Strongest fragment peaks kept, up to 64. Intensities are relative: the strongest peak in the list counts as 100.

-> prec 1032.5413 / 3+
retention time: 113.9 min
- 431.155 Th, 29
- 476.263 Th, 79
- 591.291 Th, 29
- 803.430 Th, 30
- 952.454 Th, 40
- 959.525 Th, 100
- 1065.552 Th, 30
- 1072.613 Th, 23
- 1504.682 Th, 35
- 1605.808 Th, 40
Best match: GAAHLSGATDALVVDIGGTTTDIGVLVDGFPR
Est. probability: 90%
Could also be: none
Mods: none; Chemical formula: C135H219N37O46; Theoretical neutral mass: 3094.5935 Da; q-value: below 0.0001; Precursor neutral mass: 3094.602 Da
Ion assignments: 476.263 is y4, 591.291 is y5, 803.430 is y7, 959.525 is y9, 1072.613 is y10, 952.454 is b11, 1065.552 is b12, 1605.808 is b18

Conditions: The sample analysed here came from Microbacterium sp. Sample details: strain: HG3. Proteins were subjected to digestion with trypsin. Spectrometer: Q Exactive HF.